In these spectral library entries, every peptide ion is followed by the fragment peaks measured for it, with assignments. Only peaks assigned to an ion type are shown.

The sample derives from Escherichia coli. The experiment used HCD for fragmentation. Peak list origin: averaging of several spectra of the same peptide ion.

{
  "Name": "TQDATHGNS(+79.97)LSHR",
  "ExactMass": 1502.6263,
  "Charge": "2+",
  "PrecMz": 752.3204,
  "m_z": [110.072,175.119,212.103,230.114,312.178,345.141,381.199,399.210,416.178,445.224,494.212,495.747,499.215,512.295,517.226,531.266,580.260,581.316,588.779,626.290,636.274,652.808,654.285,695.362,703.333,711.306,743.320,825.349,850.358,889.439,894.371,987.416,990.488,1007.455,1061.524,1088.464,1094.486,1176.552,1231.545],
  "relInt": [9,20,2,15,10,15,3,7,5,10,2,4,3,5,2,8,2,6,10,4,5,2,6,4,100,2,3,3,6,22,3,4,10,3,4,2,2,11,2],
  "annotation": ["immonium H","y1","b2-H2O","b2","y2","b3","y3-H2O","y3","b4","y8-H3PO4²⁺","y8²⁺","y9-H3PO4²⁺","b5-H2O","y4","b5","y10-H3PO4²⁺","y10²⁺","y5-H3PO4","y11-H3PO4²⁺","a6","b6-H2O","y12-H3PO4²⁺","b6","y6-H3PO4","p-H3PO4²⁺","b7","p-H2O²⁺","b8","y7","y8-H3PO4","b9-H3PO4","y8","y9-H3PO4","b10-H3PO4","y10-H3PO4","y9","b11-H3PO4","y11-H3PO4","b12-H3PO4"]
}
Confidence: 0.98

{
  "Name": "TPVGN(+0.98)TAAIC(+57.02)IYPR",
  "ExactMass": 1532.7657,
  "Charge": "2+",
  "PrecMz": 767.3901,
  "m_z": [136.076,169.134,171.113,175.119,197.128,199.108,217.082,254.150,255.145,272.172,280.165,298.176,355.198,369.177,435.236,470.223,548.318,571.271,708.351,716.866,758.386,821.435,892.471,963.507,1064.553,1179.585,1218.588,1236.604,1335.672],
  "relInt": [25,32,46,21,22,47,6,10,6,17,10,24,12,14,13,20,6,6,25,20,10,17,20,34,58,31,6,100,34],
  "annotation": ["immonium Y","int. PV-CO","a2","y1","int. PV","b2","int. N(+0.98)T","int. PVG","y2-NH3","y2","b3-H2O","b3","b4","int. PVGN(+0.98)","y3","b5","y4","b6","y5","y13²⁺","p-H2O²⁺","y6","y7","y8","y9","y10","y11-H2O","y11","y12"]
}
Confidence: 0.99

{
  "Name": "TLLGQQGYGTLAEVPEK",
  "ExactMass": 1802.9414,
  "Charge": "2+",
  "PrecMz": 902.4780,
  "m_z": [129.103,130.087,136.076,147.113,171.113,187.144,199.108,215.139,227.103,258.145,276.156,299.172,328.224,355.198,373.209,385.245,427.230,472.279,495.293,513.304,601.321,623.352,641.365,672.357,701.354,785.447,886.488,943.511,1088.557,1106.575,1163.596,1273.641,1274.630,1291.659,1476.736,1589.819],
  "relInt": [6,5,9,13,4,41,5,49,13,6,8,12,8,5,100,4,4,22,4,4,8,4,4,13,4,7,5,25,4,10,34,4,12,13,16,4],
  "annotation": ["y1-H2O","y1-NH3","immonium Y","y1","int. LG","a2","int. PE-CO","b2","int. PE","y2-H2O","y2","int. LGQ","b3","y3-H2O","y3","b4","int. LGQQ","y4","b5-H2O","b5","y5","b6-H2O","b6","y6","y13-H2O²⁺","y7","y8","y9","y10-H2O","y10","y11","y12-H2O","y12-NH3","y12","y14","y15"]
}
Confidence: 0.99

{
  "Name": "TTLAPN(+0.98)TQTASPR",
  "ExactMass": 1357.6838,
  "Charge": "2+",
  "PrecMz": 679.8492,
  "m_z": [101.071,141.066,157.133,158.092,159.076,173.092,175.107,175.120,185.092,185.127,187.144,203.102,213.087,215.139,238.118,255.145,256.128,272.172,286.176,296.124,298.176,314.134,316.186,342.176,359.200,369.213,387.224,430.241,442.193,477.735,486.741,522.260,531.288,659.348,760.394,857.409,858.396,875.421,954.462,955.453,972.474,1043.511,1156.594],
  "relInt": [4,5,8,4,3,3,17,12,61,5,7,33,9,7,4,12,5,11,4,4,80,7,19,4,7,4,6,7,4,7,46,5,13,9,43,3,5,30,8,6,100,12,6],
  "annotation": ["immonium Q","int. AS-H2O","int. LA-CO","y1-NH3","int. AS","int. TA","a2","y1","b2-H2O","int. LA","int. TL-CO","b2","int. PN(+0.98)","int. TL","int. ASP-H2O","y2-NH3","int. ASP","y2","int. TLA","int. PN(+0.98)T-H2O","b3-H2O","int. PN(+0.98)T","b3","y3-NH3","y3","b4-H2O","b4","y4","int. PN(+0.98)TQ","y9-H2O²⁺","y9²⁺","y10²⁺","y5","y6","y7","y8-H2O","y8-NH3","y8","y9-H2O","y9-NH3","y9","y10","y11"]
}
Confidence: 0.99

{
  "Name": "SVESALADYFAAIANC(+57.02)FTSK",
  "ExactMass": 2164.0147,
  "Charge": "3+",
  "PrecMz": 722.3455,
  "m_z": [102.056,120.081,129.103,130.087,136.076,147.113,159.077,159.113,169.098,187.072,187.108,201.124,219.113,229.119,234.146,275.082,288.120,290.149,300.156,316.151,335.193,346.119,403.232,456.211,482.262,642.293,756.336,773.368,827.373,936.431,940.457,1011.495,1082.532,1229.599],
  "relInt": [10,100,27,7,61,13,6,81,6,7,35,17,7,15,11,7,10,7,9,8,13,8,7,10,13,12,31,9,61,8,28,24,20,9],
  "annotation": ["immonium E","immonium F","y1-H2O","y1-NH3","immonium Y","y1","int. SA","a2","b2-H2O","int. AD","b2","int. VE-CO","int. FA","int. VE","y2","int. NC(+57.02)","int. ESA","int. FAA","int. LAD","b3","y3","int. ANC(+57.02)","int. FAAI","b5-H2O","y4","y5","y6","b8","y7","b9","y8","y9","y10","y11"]
}
Confidence: 0.99